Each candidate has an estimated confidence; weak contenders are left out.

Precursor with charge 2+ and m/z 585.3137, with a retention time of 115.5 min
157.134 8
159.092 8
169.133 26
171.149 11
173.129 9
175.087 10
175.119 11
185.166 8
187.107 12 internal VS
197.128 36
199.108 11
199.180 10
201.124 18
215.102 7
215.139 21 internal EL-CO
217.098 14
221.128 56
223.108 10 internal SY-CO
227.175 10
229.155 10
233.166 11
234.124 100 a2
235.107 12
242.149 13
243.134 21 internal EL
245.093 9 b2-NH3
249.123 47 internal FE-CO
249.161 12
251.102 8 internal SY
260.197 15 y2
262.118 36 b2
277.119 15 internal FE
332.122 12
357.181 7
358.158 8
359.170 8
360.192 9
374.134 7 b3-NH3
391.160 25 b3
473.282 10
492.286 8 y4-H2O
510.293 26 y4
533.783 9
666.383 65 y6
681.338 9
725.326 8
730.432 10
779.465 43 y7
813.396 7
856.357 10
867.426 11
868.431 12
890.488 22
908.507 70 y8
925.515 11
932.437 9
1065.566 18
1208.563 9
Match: NFELGVSYLK, 99%
Mods: none; Chemical formula: C55H84N12O16; Theoretical neutral mass: 1168.6128 Da; Mass error: +0.0 ppm; Matched intensity: 51%; Bond coverage: 5 of 9; Order taken from the database: N1-F2, G5-V6, S7-Y8, L9-K10

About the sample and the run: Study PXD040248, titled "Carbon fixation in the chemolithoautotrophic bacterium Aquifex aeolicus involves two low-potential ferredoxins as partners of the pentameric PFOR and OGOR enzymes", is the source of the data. This one is from Aquifex aeolicus. enzyme=trypsin. Spectra were recorded on Q Exactive using HCD fragmentation.